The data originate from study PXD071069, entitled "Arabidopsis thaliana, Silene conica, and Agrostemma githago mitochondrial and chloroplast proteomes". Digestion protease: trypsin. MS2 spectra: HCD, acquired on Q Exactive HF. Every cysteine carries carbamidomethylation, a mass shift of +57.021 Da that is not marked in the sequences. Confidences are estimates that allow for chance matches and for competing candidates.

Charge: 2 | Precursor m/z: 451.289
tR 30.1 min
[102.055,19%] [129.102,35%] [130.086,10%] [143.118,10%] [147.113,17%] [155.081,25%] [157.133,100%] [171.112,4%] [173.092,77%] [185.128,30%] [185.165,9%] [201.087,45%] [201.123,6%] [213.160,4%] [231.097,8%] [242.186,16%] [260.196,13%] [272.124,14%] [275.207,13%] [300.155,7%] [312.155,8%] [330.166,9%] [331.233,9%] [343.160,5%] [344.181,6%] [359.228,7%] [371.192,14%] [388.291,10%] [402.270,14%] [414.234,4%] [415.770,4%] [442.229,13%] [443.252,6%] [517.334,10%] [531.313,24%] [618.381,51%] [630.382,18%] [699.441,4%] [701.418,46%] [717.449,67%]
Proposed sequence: ALVTELKK
Confidence in the match: near certain, 99%
Modified residues: none; Intensity explained: 57%; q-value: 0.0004; Precursor neutral mass: 900.563 Da
Fragment assignments:
imm. E 102.055
y1-H2O+ 129.102
y1-NH3+ 130.086
y1+ 147.113
a2+ 157.133
b2+ 185.128
internal-LV-CO 185.165
internal-VT 201.123
internal-LV 213.160
internal-TE 231.097
internal-LK 242.186
y2+ 275.207
internal-VTE-H2O 312.155
internal-VTE 330.166
internal-TEL 344.181
y6++ 359.228
y3+ 388.291
y7++ 415.770
internal-LVTE 443.252
y4+ 517.334
y5+ 618.381
y6-H2O+ 699.441
y6+ 717.449
Likely also present: AEAVEAALK (2+, m/z 451.25): b2+ 201.087, y2+ 260.196, b3+ 272.124, y3+ 331.233, b4+ 371.192, y4+ 402.270, y5+ 531.313, y6+ 630.382, y7+ 701.418